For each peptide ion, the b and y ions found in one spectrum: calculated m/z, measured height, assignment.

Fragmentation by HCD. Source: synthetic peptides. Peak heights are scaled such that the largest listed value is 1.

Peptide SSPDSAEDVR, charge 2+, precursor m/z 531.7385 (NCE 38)
175.071 = 0.110 = b(2)
175.119 = 0.120 = y(1)
274.187 = 1.000 = y(2)
389.214 = 0.060 = y(3)
444.707 = 0.150 = y(8)++
518.257 = 0.050 = y(4)
589.294 = 0.060 = y(5)
676.326 = 0.260 = y(6)
791.353 = 0.260 = y(7)
888.406 = 0.100 = y(8)

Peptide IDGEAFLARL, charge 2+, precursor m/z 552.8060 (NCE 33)
132.102 = 0.010 = y(1)
229.118 = 0.060 = b(2)
286.140 = 0.020 = b(3)
288.203 = 0.020 = y(2)
359.240 = 0.090 = y(3)
415.182 = 0.020 = b(4)
472.324 = 0.150 = y(4)
496.264 = 0.010 = y(9)++
619.393 = 0.250 = y(5)
633.288 = 0.010 = b(6)
690.430 = 0.330 = y(6)
819.472 = 0.090 = y(7)
876.494 = 0.240 = y(8)
973.510 = 0.050 = b(9)
991.521 = 1.000 = y(9)

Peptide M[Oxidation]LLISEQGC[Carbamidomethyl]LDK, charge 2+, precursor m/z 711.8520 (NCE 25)
147.113 = 0.030 = y(1)
261.127 = 0.490 = b(2)
262.140 = 0.050 = y(2)
374.211 = 0.860 = b(3)
375.224 = 0.070 = y(3)
487.295 = 0.170 = b(4)
525.250 = 0.010 = y(9)++
535.254 = 0.020 = y(4)
574.327 = 0.030 = b(5)
581.792 = 0.040 = y(10)++
592.276 = 0.100 = y(5)
720.334 = 0.090 = y(6)
831.428 = 0.020 = b(7)
849.377 = 0.140 = y(7)
936.409 = 1.000 = y(8)
1048.480 = 0.010 = b(9)
1049.493 = 0.880 = y(9)
1161.564 = 0.010 = b(10)
1162.577 = 0.470 = y(10)
1275.661 = 0.030 = y(11)
1276.591 = 0.020 = b(11)